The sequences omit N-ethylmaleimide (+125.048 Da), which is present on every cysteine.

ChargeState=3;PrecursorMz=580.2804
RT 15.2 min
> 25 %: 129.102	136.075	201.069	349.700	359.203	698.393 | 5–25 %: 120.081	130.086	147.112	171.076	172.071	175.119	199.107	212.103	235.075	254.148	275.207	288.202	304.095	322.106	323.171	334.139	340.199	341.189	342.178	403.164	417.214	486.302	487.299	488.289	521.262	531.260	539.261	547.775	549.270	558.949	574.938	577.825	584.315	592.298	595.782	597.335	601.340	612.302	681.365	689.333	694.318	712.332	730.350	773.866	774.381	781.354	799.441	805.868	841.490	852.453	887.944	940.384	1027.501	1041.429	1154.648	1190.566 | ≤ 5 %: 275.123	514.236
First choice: KSM[Oxidation]SVYCTPNKPSR [99%]
Modifications: oxidation on M3; Mass error: +0.9 ppm; Share of listed intensity explained: 60%; Cleavages seen: 9 of 13; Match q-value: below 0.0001; Observed mass: 1737.819 Da; Order taken from the database: S2-V5, P12-S13
Fragment assignments:
175.119  y1+
359.203  y3+
487.299  y4+
601.340  y5+
698.393  y6+
349.700  y6++
799.441  y7+
1027.501  y8+
1190.566  y9+
595.782  y9++
805.868  y13++
549.270  b5+
712.332  b6+
940.384  b7+
1041.429  b8+
341.189  y3-H2O+
342.178  y3-NH3+
584.315  y5-NH3+
681.365  y6-NH3+
773.866  y13-CH4SO++
199.107  b2-NH3+
531.260  b5-H2O+
694.318  b6-H2O+
558.949  prec-CH4SO+++
212.103  internal PN
235.075  internal SM[Oxidation]
304.095  internal SM[Oxidation]S-H2O
322.106  internal SM[Oxidation]S
340.199  internal PNK
136.075  Imm-Y

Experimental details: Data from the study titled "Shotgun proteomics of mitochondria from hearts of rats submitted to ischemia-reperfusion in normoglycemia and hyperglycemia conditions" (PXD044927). This one is from Rattus norvegicus. The peptides result from digestion with trypsin. The mass spectrometer was Q Exactive HF.